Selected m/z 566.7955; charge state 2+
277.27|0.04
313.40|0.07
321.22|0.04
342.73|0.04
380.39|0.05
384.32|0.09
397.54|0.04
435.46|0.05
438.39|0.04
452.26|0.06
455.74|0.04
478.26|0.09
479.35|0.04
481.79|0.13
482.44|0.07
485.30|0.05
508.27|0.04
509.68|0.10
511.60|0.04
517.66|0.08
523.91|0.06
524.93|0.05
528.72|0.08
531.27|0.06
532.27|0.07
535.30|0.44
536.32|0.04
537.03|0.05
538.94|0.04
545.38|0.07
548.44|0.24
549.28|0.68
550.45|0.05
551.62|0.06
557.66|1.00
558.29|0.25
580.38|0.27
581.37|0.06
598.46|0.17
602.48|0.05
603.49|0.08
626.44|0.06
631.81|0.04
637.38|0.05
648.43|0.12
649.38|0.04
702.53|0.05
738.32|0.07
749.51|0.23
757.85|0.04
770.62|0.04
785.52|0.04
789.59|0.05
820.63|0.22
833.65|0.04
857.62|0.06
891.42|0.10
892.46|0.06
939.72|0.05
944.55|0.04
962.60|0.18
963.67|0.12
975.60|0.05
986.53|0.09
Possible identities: {"AVAAATLGN[+0.9840]SEK": "95%"}
PTMs: deamidation on N9
Molecular formula: C47H81N13O19
Error: -0.6 ppm
Cleavages seen: 10 of 11
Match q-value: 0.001
Precursor neutral mass: 1131.576 Da
Stretches of unproven order: A1-V2
Fragment ions: 313.40 is b4, 384.32 is b5, 478.26 is y4, 481.79 is y10++, 485.30 is b6, 535.30 is y5, 536.32 is y5 isotope, 557.66 is prec-H2O++, 580.38 is b7-H2O, 581.37 is b7-H2O isotope, 598.46 is b7, 637.38 is b8-H2O, 648.43 is y6, 649.38 is y6 isotope, 749.51 is y7, 770.62 is b9, 820.63 is y8, 857.62 is b10, 891.42 is y9, 892.46 is y9 isotope, 944.55 is y10-H2O, 962.60 is y10, 963.67 is y10 isotope, 986.53 is b11

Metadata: The study covers Bathymodiolus thermophilus and Bathymodiolus azoricus. Conditions of this sample: material: gill tissue. Protein digestion was performed with trypsin. Fragment m/z values are accurate only to about 0.5.